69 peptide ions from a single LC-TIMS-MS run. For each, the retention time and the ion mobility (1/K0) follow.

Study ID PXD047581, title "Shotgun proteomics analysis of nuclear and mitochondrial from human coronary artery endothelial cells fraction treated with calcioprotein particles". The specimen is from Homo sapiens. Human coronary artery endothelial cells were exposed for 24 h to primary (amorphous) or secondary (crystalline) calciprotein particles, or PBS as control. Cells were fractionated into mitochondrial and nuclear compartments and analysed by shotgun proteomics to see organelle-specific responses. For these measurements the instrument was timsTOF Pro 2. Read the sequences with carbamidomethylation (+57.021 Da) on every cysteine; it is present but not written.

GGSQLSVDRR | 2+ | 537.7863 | 8.2 min | 0.861
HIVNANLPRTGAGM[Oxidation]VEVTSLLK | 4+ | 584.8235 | 27.9 min | 0.912
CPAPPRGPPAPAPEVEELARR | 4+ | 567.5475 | 24.5 min | 0.901
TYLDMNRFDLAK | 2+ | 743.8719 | 31.9 min | 1.035
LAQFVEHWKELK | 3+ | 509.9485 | 24.6 min | 0.783
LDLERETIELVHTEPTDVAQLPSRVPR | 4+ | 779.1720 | 42.6 min | 1.029
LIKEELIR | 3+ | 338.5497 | 17.1 min | 0.722
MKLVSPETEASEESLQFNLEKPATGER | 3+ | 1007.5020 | 34.3 min | 1.135
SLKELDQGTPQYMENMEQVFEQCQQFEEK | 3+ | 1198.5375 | 45.1 min | 1.099
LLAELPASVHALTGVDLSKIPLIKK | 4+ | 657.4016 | 47.4 min | 0.921
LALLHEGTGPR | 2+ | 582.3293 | 16.4 min | 0.922
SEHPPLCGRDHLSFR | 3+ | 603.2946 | 14.3 min | 0.835
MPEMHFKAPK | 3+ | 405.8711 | 15.2 min | 0.755
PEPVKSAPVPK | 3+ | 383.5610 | 10.0 min | 0.781
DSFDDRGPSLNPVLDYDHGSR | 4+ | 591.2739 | 30.6 min | 0.857
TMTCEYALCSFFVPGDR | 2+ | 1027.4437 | 45.7 min | 1.166
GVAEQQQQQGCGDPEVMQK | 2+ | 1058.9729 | 13.1 min | 1.135
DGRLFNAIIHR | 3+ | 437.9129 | 24.7 min | 0.738
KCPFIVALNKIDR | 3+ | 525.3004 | 27.2 min | 0.830
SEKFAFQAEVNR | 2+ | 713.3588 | 18.8 min | 0.978
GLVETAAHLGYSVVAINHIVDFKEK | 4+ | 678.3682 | 46.3 min | 0.921
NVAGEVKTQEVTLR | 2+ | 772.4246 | 16.9 min | 1.060
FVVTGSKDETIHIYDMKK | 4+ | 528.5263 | 23.1 min | 0.792
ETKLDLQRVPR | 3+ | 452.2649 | 14.5 min | 0.790
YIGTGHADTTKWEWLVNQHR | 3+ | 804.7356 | 27.8 min | 1.003
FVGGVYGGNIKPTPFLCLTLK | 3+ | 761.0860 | 45.9 min | 0.928
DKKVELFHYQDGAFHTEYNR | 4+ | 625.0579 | 22.7 min | 0.905
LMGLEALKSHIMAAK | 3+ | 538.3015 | 33.8 min | 0.827
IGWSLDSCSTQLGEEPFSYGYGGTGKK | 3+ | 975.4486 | 41.6 min | 1.002
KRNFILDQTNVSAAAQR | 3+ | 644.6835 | 19.0 min | 0.875
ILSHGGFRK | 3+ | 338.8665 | 7.9 min | 0.685
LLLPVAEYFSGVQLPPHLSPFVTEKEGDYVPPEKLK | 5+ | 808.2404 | 51.0 min | 1.031
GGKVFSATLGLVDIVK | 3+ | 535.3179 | 42.0 min | 0.853
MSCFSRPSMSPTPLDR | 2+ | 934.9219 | 24.1 min | 1.116
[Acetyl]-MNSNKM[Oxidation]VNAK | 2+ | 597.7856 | 9.7 min | 0.893
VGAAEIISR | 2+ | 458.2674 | 17.0 min | 0.779
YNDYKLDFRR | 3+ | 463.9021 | 15.8 min | 0.755
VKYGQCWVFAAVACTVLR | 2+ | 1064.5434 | 48.3 min | 1.212
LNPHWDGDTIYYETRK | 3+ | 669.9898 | 23.0 min | 0.917
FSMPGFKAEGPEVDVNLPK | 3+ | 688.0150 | 40.6 min | 0.904
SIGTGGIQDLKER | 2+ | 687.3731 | 16.4 min | 1.030
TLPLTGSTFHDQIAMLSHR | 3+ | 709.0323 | 36.3 min | 0.958
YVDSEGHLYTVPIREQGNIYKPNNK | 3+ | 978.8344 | 23.6 min | 1.067
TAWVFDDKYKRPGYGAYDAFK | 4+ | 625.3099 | 30.3 min | 0.938
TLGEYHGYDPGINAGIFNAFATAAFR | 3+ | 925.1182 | 50.7 min | 0.991
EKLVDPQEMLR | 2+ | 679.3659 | 26.2 min | 0.971
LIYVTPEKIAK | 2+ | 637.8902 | 22.4 min | 1.003
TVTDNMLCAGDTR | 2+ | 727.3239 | 20.0 min | 0.985
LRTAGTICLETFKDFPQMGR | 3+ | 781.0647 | 37.3 min | 0.990
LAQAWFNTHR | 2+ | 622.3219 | 18.9 min | 0.951
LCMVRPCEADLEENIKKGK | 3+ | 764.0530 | 21.4 min | 1.001
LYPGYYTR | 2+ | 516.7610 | 17.2 min | 0.859
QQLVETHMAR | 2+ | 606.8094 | 11.0 min | 0.934
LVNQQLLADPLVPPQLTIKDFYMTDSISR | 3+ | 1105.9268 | 51.4 min | 1.138
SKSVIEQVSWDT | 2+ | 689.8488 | 29.2 min | 0.961
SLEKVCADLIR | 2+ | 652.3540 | 22.5 min | 0.986
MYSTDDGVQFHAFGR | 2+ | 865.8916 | 27.3 min | 1.071
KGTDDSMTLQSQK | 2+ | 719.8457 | 8.9 min | 0.983
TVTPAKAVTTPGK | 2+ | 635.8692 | 10.0 min | 0.992
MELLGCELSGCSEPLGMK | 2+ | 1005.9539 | 42.1 min | 1.160
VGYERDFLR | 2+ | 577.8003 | 18.2 min | 0.922
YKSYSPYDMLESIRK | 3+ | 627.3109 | 32.2 min | 0.886
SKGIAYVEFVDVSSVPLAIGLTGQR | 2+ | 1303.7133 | 50.5 min | 1.354
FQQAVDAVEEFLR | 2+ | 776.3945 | 45.8 min | 1.058
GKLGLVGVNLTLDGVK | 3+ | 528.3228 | 39.0 min | 0.796
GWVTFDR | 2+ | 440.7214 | 25.1 min | 0.784
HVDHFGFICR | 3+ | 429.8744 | 17.6 min | 0.766
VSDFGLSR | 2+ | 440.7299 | 18.0 min | 0.780
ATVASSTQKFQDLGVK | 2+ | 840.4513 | 20.0 min | 1.135